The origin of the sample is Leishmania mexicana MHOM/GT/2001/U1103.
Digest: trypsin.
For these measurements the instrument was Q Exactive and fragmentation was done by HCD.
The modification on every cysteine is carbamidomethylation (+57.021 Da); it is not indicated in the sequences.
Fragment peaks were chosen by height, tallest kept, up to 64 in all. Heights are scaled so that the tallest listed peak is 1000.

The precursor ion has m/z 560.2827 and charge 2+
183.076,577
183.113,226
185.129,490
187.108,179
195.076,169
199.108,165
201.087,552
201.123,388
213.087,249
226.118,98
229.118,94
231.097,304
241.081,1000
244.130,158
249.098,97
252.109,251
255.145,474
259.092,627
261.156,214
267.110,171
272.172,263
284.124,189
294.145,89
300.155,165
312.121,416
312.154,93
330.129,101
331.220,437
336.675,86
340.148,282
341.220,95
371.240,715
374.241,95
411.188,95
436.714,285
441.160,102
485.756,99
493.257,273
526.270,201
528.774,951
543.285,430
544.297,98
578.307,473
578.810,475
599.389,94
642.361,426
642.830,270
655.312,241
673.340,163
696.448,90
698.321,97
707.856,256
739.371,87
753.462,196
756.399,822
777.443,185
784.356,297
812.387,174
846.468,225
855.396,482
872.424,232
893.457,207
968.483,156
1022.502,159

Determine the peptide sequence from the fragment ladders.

Charge 2+ and m/z 560.2827 put the neutral mass of the precursor at 1118.551 Da.

y series, C-terminal residue first, counted from water plus a proton (19.018):
y2 272.172: +253.154 = tentatively P + R, order unknown
y3 371.240: +99.068 = V
y5 543.285: +172.045 = tentatively D + G, order unknown
y6 642.361: +99.076 = V
y7 756.399: +114.038 = N
y8 893.457: +137.058 = H
y9 1022.502: +129.045 = E
Subtract the last y ion from the whole peptide (MH+): 97.06 = P

That gives PEHNV[gap 172.045]V[gap 253.154]; these steps do not settle the rest.

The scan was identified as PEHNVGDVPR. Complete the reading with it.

The gap of 172.045 is GD, calculated 172.048.
The gap of 253.154 is PR, calculated 253.154.
Its calculated mass is 1118.547 Da, and the precursor gives 1118.551.

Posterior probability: 0.99
What each peak is:
  199.108 a2
  255.145 y2-NH3
  272.172 y2
  312.154 internal-DVP
  371.240 y3
  543.285 y5
  642.361 y6
  739.371 y7-NH3
  756.399 y7
  893.457 y8
  1022.502 y9